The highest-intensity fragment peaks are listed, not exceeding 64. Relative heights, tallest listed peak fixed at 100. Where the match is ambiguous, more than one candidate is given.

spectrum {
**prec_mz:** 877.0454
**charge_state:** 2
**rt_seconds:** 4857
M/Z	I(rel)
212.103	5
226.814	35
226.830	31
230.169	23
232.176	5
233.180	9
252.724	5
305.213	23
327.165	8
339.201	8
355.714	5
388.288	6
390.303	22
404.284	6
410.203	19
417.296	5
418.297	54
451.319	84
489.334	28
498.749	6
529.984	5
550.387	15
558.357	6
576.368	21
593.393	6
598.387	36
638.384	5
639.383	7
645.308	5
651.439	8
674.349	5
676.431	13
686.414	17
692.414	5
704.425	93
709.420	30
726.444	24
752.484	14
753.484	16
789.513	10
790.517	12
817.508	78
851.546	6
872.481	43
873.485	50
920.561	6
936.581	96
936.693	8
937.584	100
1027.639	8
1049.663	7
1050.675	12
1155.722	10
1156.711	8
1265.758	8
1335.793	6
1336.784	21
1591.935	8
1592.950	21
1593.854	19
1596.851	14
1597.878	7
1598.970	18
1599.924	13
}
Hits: {"[TMTpro]-IASQIPIQFK[TMTpro]": "moderate", "[TMTpro]-IASQIPLQFK[TMTpro]": "very low"}
Fragment matches (first sequence): cleaved tag at 305.213; int QIP at 339.201; a1 at 390.303; b1 at 418.297; y1 at 451.319; b2 at 489.334; b3-H2O at 558.357; b3 at 576.368; y2 at 598.387; a4 at 676.431; b4-H2O at 686.414; b4 at 704.425; y3-NH3 at 709.420; y3 at 726.444; a5 at 789.513; b5 at 817.508; y5 at 936.581; y5 isotope at 937.584; b7 at 1027.639; y6 at 1049.663; y9 at 1335.793
Probable co-eluting peptide: [TMTpro]-VSFAYPTQTVYSQVTTVK[TMTpro]/3 at m/z 876.49, with y2 at 550.387; b3 at 638.384; y3 at 651.439; y4 at 752.484; y5 at 851.546; b5 at 872.481

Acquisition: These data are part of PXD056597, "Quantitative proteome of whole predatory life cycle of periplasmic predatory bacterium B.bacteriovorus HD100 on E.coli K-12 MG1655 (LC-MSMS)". Taxon: Bdellovibrio bacteriovorus HD100. The enzyme used for digestion was trypsin. Analysis was carried out on Orbitrap Fusion Lumos.